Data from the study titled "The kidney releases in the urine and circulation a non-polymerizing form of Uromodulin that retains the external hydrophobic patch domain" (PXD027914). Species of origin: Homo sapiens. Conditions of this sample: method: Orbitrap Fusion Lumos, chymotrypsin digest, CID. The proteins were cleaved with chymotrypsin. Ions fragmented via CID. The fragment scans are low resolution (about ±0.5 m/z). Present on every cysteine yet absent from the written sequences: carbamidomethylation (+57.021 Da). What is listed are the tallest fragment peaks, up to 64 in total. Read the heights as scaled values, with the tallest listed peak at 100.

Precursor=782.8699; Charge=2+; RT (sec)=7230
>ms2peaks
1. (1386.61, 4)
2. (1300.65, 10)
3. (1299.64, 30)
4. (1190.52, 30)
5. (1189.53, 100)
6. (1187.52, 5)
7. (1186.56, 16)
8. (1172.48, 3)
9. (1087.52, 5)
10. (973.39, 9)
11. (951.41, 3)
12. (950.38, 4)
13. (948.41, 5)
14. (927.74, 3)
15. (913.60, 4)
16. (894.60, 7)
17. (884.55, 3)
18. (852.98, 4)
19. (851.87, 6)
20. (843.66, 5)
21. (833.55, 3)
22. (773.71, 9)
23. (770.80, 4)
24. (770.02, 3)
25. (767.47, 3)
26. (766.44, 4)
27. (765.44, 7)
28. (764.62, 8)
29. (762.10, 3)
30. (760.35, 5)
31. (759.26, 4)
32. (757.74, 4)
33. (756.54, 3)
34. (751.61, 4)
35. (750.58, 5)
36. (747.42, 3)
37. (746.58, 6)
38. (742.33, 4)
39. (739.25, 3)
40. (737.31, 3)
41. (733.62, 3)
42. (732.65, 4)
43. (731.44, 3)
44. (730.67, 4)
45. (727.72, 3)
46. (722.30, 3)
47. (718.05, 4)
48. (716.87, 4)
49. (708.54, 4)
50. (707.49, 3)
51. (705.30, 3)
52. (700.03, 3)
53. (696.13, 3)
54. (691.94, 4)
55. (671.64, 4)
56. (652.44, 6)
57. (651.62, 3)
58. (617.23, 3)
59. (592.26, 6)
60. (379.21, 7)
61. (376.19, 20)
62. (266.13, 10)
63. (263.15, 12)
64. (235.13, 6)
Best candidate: DFIPGSDQLNVISC
How sure: 99%
Next best: none found
Molecular formula: C67H105N17O24S
Calculated monoisotopic mass: 1563.7239 Da
Mass error: +0.9 ppm
Share of listed intensity explained: 63%
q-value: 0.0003
Species: Homo sapiens
Order taken from the database: D1-F2, P4-S6
Ion assignments:
266.13,y2
379.21,y3
592.26,y5
705.30,y6
833.55,y7
948.41,y8
1189.53,y11
263.15,b2
376.19,b3
617.23,b6
973.39,b9
1087.52,b10
1186.56,b11
1299.64,b12
1386.61,b13
1172.48,y11-NH3
235.13,a2
773.71,p-H2O++
1187.52,b11 isotope
1190.52,y11 isotope
1300.65,b12 isotope